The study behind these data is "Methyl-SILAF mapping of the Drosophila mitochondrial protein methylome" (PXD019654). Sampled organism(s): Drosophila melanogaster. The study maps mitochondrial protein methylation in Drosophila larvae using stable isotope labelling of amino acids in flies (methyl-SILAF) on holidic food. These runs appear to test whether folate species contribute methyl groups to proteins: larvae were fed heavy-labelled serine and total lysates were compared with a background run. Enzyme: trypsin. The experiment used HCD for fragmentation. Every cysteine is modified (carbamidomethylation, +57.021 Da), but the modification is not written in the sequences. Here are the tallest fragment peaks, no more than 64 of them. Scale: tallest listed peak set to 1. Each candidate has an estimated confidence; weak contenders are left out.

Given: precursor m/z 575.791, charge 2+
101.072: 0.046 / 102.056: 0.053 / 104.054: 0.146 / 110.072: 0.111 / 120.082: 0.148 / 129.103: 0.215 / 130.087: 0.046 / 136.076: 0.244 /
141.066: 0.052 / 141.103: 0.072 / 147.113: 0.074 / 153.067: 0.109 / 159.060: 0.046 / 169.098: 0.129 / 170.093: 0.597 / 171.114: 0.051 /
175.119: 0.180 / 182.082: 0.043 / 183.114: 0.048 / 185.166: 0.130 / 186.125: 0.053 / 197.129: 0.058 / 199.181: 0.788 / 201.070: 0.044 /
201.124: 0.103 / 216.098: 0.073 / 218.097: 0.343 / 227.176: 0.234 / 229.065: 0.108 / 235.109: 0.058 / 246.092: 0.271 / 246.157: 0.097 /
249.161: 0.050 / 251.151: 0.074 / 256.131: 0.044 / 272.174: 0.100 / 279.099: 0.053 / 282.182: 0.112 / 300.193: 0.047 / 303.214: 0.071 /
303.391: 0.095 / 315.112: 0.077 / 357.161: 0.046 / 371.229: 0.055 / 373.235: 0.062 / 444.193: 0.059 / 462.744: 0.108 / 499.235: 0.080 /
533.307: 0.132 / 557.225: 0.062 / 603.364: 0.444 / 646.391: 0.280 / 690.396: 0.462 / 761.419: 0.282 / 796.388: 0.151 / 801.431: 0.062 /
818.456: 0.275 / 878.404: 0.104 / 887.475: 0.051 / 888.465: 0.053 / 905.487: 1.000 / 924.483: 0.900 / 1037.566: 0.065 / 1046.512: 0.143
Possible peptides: {"NMSQSPFIAR": "secure"}
Calculated monoisotopic mass: 1149.5601 Da
Share of listed intensity explained: 36%
Cleavages seen: 6 of 9
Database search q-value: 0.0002
Protein's organism: Drosophila melanogaster
Stretches of unproven order: N1-M2, P6-I8
Annotation:
175.119 y1 +R
246.157 y2 +A
603.364 y5 +PFI
690.396 y6 +S
818.456 y7 +Q
905.487 y8 +S
246.092 b2 +NM
801.431 y7-NH3
887.475 y8-H2O
888.465 y8-NH3
229.065 b2-NH3
315.112 b3-H2O
218.097 a2
101.072 immonium Q
104.054 immonium M
120.082 immonium F